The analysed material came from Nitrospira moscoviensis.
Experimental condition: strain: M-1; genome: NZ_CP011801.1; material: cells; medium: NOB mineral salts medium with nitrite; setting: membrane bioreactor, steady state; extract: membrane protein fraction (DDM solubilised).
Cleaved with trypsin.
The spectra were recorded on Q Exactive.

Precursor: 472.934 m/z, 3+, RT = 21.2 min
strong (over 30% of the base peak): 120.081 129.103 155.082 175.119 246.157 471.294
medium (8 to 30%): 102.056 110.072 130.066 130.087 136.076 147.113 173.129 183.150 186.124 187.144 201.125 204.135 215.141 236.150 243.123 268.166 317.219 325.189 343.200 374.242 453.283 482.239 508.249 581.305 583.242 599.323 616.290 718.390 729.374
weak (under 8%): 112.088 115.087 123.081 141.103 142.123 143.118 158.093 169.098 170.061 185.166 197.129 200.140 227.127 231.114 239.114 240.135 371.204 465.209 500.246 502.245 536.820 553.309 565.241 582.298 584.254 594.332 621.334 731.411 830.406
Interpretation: (+57.02)-EAKNVFTVPGIGK [0.50]; or EAK(+57.02)NVFTVPGIGK [0.20]
Observed mass: 1415.780 Da
Fragment annotation (top candidate): 102.056 Imm-E, 120.081 Imm-F, 129.103 y1-H2O, 130.087 y1-NH3, 147.113 y1, 186.124 y2-H2O, 204.135 y2, 236.150 y5²⁺, 268.166 PGI internal, 317.219 y3, 325.189 PGIG internal, 374.242 y4, 471.294 y5, 482.239 b4-H2O, 500.246 b4, 581.305 b5-H2O, 830.406 b7-NH3